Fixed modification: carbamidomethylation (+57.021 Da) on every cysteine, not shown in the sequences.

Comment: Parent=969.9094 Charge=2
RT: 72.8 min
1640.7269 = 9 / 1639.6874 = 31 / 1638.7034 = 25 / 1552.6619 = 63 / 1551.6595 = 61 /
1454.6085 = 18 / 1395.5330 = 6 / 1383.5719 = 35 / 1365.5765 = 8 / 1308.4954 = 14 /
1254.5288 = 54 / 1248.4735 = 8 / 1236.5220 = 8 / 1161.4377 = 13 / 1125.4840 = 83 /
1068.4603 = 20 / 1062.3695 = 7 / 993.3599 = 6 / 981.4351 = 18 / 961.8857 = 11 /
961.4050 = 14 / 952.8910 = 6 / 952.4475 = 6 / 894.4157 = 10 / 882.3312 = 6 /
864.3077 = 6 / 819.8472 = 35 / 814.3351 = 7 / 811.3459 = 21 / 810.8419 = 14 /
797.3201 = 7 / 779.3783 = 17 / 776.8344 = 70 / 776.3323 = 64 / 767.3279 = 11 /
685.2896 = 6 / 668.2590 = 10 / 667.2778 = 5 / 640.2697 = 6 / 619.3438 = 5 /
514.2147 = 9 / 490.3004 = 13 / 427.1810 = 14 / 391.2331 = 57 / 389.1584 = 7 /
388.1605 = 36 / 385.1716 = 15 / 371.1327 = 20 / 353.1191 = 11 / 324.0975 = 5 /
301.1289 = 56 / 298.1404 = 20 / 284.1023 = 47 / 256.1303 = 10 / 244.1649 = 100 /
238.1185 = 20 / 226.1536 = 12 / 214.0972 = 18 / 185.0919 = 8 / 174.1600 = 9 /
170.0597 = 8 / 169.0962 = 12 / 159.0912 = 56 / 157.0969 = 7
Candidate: WNSPAEEGSSDCEVFPK
Estimated confidence: very strong, 99%
Modifications: only the fixed ones
Chemical formula: C83H119N21O31S
Mass error: -3.0 ppm
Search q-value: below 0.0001
Assigned peaks:
y2	244.1649
y10	1125.4840
y14^2 13C	776.8344
y14^2	776.3323
y14 13C	1552.6619
y14	1551.6595
y3	391.2331
b2	301.1289
immonium W	159.0912
y11	1254.5288
b2-NH3	284.1023
b3	388.1605
y15^2	819.8472
y12	1383.5719
y15	1638.7034
y15-H2O^2 13C	811.3459
y9	1068.4603
internal PAE	298.1404
internal SPA-H2O	238.1185
b3-NH3	371.1327
y13	1454.6085
y8	981.4351
y6	779.3783
internal SPAE	385.1716
internal PAEE	427.1810
precursor-NH3^2	961.4050
y15-H2O^2	810.8419
y4	490.3004
internal PA	169.0962
y2-H2O	226.1536
y14-H2O^2	767.3279
internal SPA	256.1303
y11-H2O	1236.5220
internal SP	185.0919
internal SP-CO	157.0969
b7	814.3351
b6	685.2896
y5	619.3438
b6-H2O	667.2778

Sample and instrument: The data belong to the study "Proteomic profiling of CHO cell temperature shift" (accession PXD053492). The sample was prepared from Cricetulus griseus. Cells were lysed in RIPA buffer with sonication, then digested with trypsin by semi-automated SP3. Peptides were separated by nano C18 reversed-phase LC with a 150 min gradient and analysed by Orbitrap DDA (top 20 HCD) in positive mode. The sample: strain: CHO-K1 (monoclonal antibody producing); material: cells; medium: SFM-II; treatment: temperature shift to 31 °C. The protein sample was treated with trypsin for digestion. Fragmentation was carried out by HCD, with Orbitrap Eclipse as the instrument.